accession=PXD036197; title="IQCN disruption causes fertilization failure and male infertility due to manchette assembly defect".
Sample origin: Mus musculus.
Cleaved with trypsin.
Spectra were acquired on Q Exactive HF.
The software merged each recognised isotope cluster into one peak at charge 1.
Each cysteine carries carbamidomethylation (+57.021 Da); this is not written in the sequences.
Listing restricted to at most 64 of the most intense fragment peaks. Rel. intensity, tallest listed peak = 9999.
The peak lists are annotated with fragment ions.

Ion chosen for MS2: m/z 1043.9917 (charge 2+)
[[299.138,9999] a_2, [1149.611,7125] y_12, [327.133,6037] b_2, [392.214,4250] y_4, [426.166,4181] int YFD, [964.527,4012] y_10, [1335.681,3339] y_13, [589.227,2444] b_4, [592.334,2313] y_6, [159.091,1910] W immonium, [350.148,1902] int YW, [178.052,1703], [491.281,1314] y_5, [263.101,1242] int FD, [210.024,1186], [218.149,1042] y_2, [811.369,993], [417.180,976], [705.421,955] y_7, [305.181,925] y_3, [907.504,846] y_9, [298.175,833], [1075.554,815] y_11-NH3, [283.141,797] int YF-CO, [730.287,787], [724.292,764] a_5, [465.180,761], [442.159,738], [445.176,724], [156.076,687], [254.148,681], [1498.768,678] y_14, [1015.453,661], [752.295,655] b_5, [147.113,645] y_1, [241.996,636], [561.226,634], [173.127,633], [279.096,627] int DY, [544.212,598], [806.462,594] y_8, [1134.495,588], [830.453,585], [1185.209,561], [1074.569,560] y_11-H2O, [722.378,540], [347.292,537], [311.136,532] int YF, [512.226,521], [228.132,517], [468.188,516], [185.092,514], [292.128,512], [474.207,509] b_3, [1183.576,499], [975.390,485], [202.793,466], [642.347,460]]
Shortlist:
1) YYFDYWGQGTTLTVSSAK, 50%
2) YYFDYWGQGTTITVSSAK, 50%
These differ only by I and L, which have the same mass.
Measured neutral mass: 2085.969 Da